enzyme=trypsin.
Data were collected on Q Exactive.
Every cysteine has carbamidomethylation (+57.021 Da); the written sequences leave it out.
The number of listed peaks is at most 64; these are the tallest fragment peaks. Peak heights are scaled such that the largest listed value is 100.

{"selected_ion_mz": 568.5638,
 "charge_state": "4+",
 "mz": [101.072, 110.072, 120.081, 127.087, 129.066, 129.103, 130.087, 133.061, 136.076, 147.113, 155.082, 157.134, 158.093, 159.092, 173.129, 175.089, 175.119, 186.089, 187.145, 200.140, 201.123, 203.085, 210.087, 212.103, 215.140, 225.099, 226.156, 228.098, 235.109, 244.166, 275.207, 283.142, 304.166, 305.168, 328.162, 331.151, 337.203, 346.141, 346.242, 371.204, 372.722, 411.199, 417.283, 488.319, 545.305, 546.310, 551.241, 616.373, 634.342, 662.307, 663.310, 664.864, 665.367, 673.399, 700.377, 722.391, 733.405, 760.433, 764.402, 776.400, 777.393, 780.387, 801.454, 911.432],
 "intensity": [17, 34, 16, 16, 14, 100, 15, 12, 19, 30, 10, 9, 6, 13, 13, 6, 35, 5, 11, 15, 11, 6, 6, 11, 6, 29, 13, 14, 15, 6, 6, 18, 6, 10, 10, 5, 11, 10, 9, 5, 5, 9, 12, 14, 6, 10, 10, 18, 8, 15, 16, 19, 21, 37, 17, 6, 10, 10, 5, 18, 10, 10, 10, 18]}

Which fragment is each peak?
* 129.103 = y1-H2O
* 673.399 = y8
* 147.113 = y1
* 665.367 = b15²⁺ M+1
* 664.864 = b15²⁺
* 616.373 = y7
* 283.142 = int(PGGA)
* 700.377 = b16²⁺
* 120.081 = F immonium
* 130.087 = y1-NH3
* 488.319 = y5
* 417.283 = y4
* 212.103 = int(PGG)
* 337.203 = y8²⁺
* 733.405 = b7
* 801.454 = y10
* 346.242 = y3
* 411.199 = int(PGGAGA)
* 634.342 = b6
* 275.207 = y2
* 372.722 = y9²⁺
* 186.089 = int(GGA)
* 764.402 = b18²⁺

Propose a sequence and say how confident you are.
KLGFGMVGKPGGAGAAAGAGGAAAAKK 99%

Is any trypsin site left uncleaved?
2, located after K1 and K26.